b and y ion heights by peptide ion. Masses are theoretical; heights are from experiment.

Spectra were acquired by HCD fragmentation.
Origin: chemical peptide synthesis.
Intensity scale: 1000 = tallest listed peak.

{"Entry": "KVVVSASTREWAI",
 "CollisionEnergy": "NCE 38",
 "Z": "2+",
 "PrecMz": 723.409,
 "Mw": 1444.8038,
 "mz": [132.102, 228.171, 327.239, 426.307, 560.293, 674.362, 775.410, 862.442, 933.479, 1020.511, 1119.579, 1218.648, 1317.716],
 "intensity": [66, 192, 273, 94, 92, 47, 70, 244, 295, 1000, 817, 783, 187],
 "ann": ["y1+", "b2+", "b3+", "b4+", "y10++", "y5+", "y6+", "y7+", "y8+", "y9+", "y10+", "y11+", "y12+"]}

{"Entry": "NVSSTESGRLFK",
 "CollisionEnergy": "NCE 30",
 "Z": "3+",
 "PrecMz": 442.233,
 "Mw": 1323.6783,
 "mz": [147.113, 214.119, 294.181, 354.214, 418.735, 469.259, 512.775, 516.259, 556.291, 605.825, 620.388, 707.420, 836.462, 937.510],
 "intensity": [411, 362, 137, 132, 110, 518, 524, 97, 1000, 31, 168, 786, 461, 421],
 "ann": ["y1+", "b2+", "y2+", "y6++", "y7++", "y8++", "y9++", "b10++", "y10++", "y11++", "y5+", "y6+", "y7+", "y8+"]}

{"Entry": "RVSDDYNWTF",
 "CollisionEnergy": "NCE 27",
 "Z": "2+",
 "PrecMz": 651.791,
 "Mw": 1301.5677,
 "mz": [166.086, 256.177, 267.134, 368.667, 425.688, 453.213, 458.236, 518.728, 569.252, 573.263, 736.326, 850.369, 1036.448, 1137.496],
 "intensity": [281, 10, 456, 10, 30, 21, 53, 73, 92, 188, 199, 1000, 647, 131],
 "ann": ["y1+", "b2+", "y2+", "b6++", "b7++", "y3+", "b4+", "b8++", "b9++", "b5+", "b6+", "b7+", "b8+", "b9+"]}

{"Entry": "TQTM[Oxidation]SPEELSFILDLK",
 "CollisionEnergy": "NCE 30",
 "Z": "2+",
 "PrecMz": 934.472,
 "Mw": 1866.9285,
 "mz": [147.113, 230.114, 260.197, 331.161, 375.224, 488.308, 565.229, 601.392, 652.361, 695.877, 748.460, 835.492, 948.576, 1077.619, 1303.714, 1390.746, 1537.782, 1638.829],
 "intensity": [315, 683, 364, 337, 248, 243, 97, 168, 130, 96, 132, 269, 220, 105, 1000, 483, 131, 192],
 "ann": ["y1+", "b2+", "y2+", "b3+", "y3+", "y4+", "b5+", "y5+", "y11++", "y12++", "y6+", "y7+", "y8+", "y9+", "y11+", "y12+", "y13+", "y14+"]}